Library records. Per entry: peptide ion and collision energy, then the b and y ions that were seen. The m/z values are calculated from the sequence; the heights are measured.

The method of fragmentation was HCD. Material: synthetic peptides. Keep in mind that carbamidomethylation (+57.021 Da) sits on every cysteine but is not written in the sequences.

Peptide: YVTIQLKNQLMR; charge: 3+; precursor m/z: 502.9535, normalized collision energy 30
175.119(10.7) (y1)
263.139(20.0) (b2)
306.159(5.6) (y2)
364.187(4.1) (b3)
395.224(5.8) (y6(2+))
419.243(4.8) (y3)
451.766(4.2) (y7(2+))
515.795(20.0) (y8(2+))
547.302(7.0) (y4)
572.337(13.7) (y9(2+))
601.351(1.6) (b10(2+))
622.861(100.0) (y10(2+))
661.345(27.8) (y5)
672.395(25.5) (y11(2+))
789.440(25.7) (y6)
902.524(23.1) (y7)
1030.583(25.7) (y8)

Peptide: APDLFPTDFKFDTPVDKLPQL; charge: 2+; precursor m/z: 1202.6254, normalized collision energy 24
260.160(2.5) (y2)
284.124(4.0) (b3)
357.213(100.0) (y3)
397.208(9.9) (b4)
470.297(12.8) (y4)
544.277(30.2) (b5)
598.392(15.5) (y5)
641.329(1.3) (b6)
713.419(4.6) (y6)
742.377(1.2) (b7)
774.427(1.6) (y13(2+))
846.419(1.3) (b15(2+))
857.404(16.1) (b8)
903.933(1.9) (b16(2+))
909.540(10.5) (y8)
930.991(22.9) (y16(2+))
967.980(8.5) (b17(2+))
1004.525(7.6) (y17(2+))
1010.588(14.4) (y9)
1024.522(66.6) (b18(2+))
1061.067(13.2) (y18(2+))
1073.049(4.4) (b19(2+))
1118.580(15.7) (y19(2+))
1125.615(2.7) (y10)
1132.567(3.1) (b10)
1137.078(14.1) (b20(2+))
1167.107(2.7) (y20(2+))
1272.683(4.9) (y11)
1279.636(2.1) (b11)
1394.663(14.1) (b12)
1400.778(2.1) (y12)
1495.710(7.4) (b13)
1547.847(9.3) (y13)
1691.832(1.8) (b15)
1806.859(6.6) (b16)
1860.974(16.6) (y16)
1934.953(4.1) (b17)

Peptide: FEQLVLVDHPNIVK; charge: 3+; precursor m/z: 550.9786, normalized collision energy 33
147.113(100.0) (y1)
246.181(25.1) (y2)
277.118(81.4) (b2)
405.177(40.0) (b3)
461.261(39.1) (y8(2+))
517.803(67.6) (y9(2+))
567.338(34.8) (y10(2+))
570.361(63.5) (y5)
617.329(14.4) (b5)
623.880(30.5) (y11(2+))
646.835(17.9) (b11(2+))
687.909(22.0) (y12(2+))
707.420(37.7) (y6)
822.447(67.4) (y7)
921.515(71.1) (y8)
1034.599(53.0) (y9)
1133.668(41.6) (y10)

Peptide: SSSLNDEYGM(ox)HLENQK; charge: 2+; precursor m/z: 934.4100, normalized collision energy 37
147.113(37.1) (y1)
175.071(39.3) (b2)
262.103(81.2) (b3)
275.171(30.5) (y2)
375.187(16.4) (b4)
389.214(93.8) (y3)
518.257(84.4) (y4)
604.257(14.9) (b6)
631.341(95.1) (y5)
747.320(28.8) (y12(2+))
768.400(100.0) (y6)
861.357(9.5) (b15(2+))
915.435(7.8) (y7)
972.457(43.1) (y8)
1100.420(11.7) (b10)
1135.520(33.0) (y9)
1264.563(8.3) (y10)
1493.633(12.9) (y12)

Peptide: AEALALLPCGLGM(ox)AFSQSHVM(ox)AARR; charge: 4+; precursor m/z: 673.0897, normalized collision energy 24
175.119(0.3) (y1)
201.087(8.8) (b2)
272.124(11.2) (b3)
385.208(5.4) (b4)
435.888(0.3) (y11(3+))
456.245(7.3) (b5)
508.578(0.9) (y13(3+))
527.586(2.1) (y14(3+))
536.277(0.2) (y9(2+))
565.280(0.6) (y15(3+))
569.329(14.1) (b6)
579.793(1.8) (y10(2+))
584.287(0.9) (y16(3+))
637.631(1.0) (y17(3+))
653.328(2.9) (y11(2+))
669.982(100.0) (y18(3+))
682.413(8.3) (b7)
688.846(3.4) (y12(2+))
707.677(26.2) (y19(3+))
745.371(4.6) (y20(3+))
762.364(2.3) (y13(2+))
769.050(5.2) (y21(3+))
790.875(8.1) (y14(2+))
806.745(2.3) (y22(3+))
830.424(2.6) (y23(3+))
847.417(0.8) (y15(2+))
873.438(0.6) (y24(3+))
875.927(4.0) (y16(2+))
955.943(1.7) (y17(2+))
996.518(0.9) (b10)
1004.469(19.5) (y18(2+))
1061.011(1.0) (y19(2+))
1117.553(0.2) (y20(2+))
1153.072(0.2) (y21(2+))

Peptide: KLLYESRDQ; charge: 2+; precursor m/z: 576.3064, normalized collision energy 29
147.076(7.6) (y1)
242.186(37.2) (b2)
262.103(3.9) (y2)
355.270(32.5) (b3)
399.175(2.1) (y6(2+))
418.204(3.6) (y3)
445.758(2.5) (b7(2+))
455.717(3.2) (y7(2+))
503.272(18.3) (b8(2+))
505.237(32.1) (y4)
518.334(9.5) (b4)
634.279(34.7) (y5)
647.376(5.7) (b5)
734.408(1.0) (b6)
797.342(66.3) (y6)
890.509(0.9) (b7)
910.427(100.0) (y7)
1005.536(2.6) (b8)
1023.511(49.6) (y8)

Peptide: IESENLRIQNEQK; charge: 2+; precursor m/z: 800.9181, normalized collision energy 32
147.113(32.0) (y1)
243.134(51.9) (b2)
275.171(40.1) (y2)
330.166(10.4) (b3)
404.214(8.2) (y3)
459.209(4.0) (b4)
518.257(29.5) (y4)
542.293(1.5) (b9(2+))
571.817(12.0) (y9(2+))
573.251(7.5) (b5)
599.315(4.2) (b10(2+))
636.339(8.9) (y10(2+))
646.315(15.2) (y5)
663.836(11.2) (b11(2+))
679.855(100.0) (y11(2+))
686.336(5.7) (b6)
727.865(5.4) (b12(2+))
744.376(42.4) (y12(2+))
759.400(16.4) (y6)
842.437(32.6) (b7)
915.501(19.8) (y7)
955.521(25.0) (b8)
1028.585(9.4) (y8)
1083.579(45.0) (b9)
1142.628(13.8) (y9)
1197.622(28.5) (b10)
1271.670(5.8) (y10)
1326.665(72.2) (b11)
1358.702(33.9) (y11)
1454.723(23.5) (b12)
1487.745(5.9) (y12)